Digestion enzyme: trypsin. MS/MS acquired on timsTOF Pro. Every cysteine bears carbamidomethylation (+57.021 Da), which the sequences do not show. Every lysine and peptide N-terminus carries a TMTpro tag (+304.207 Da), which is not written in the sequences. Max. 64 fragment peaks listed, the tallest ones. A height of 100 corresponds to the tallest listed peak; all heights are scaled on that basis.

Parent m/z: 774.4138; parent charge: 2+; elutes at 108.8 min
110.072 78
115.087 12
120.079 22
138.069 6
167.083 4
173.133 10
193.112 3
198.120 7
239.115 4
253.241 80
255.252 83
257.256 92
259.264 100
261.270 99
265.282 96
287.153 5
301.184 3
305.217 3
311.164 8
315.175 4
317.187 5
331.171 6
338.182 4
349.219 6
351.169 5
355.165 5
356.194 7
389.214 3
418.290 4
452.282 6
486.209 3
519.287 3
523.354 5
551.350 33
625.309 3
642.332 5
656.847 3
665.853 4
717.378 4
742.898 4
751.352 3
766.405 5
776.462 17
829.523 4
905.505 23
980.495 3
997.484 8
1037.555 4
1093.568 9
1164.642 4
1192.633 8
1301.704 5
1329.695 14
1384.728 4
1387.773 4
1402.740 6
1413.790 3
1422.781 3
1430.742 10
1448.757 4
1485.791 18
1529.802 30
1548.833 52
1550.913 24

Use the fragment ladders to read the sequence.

Since the precursor at m/z 774.4138 has charge 2+, its neutral mass is 1546.813 Da.

b series (read from the N-terminus; start 1.007, a proton):
b1 452.282: +451.275 = F with the terminal +304.21
b2 551.350: +99.068 = V
b4 776.462: +225.112 = possibly P + Q (order not shown)
b5 905.505: +129.043 = E
b7 1093.568: +188.063 = possibly G + M, or S + T (order not shown)
b8 1192.633: +99.065 = V
b9 1329.695: +137.062 = H
b10 1430.742: +101.047 = T
Delta mass, final b ion to full peptide (MH+ minus water): 99.07 = V

Sequence with mass gaps: FV[225.112 Da]E[188.063 Da]VHTV.

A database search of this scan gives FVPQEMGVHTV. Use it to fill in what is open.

Gap 225.112 -> PQ (225.111)
Gap 188.063 -> MG (188.062)
Calculated mass 1546.814 Da; observed 1546.813 Da.

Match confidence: almost certain, 99%
Assigned peaks:
ion	m/z
immonium H	110.07
immonium F	120.08
tag ion	305.22
y3-18	338.18
y3	356.19
b1	452.28
a2	523.35
b2	551.35
y6-18	625.31
b4	776.46
b5	905.51
y9	997.48
b7	1093.57
a8	1164.64
b8	1192.63
a9	1301.70
b9	1329.70
a10	1402.74
b10	1430.74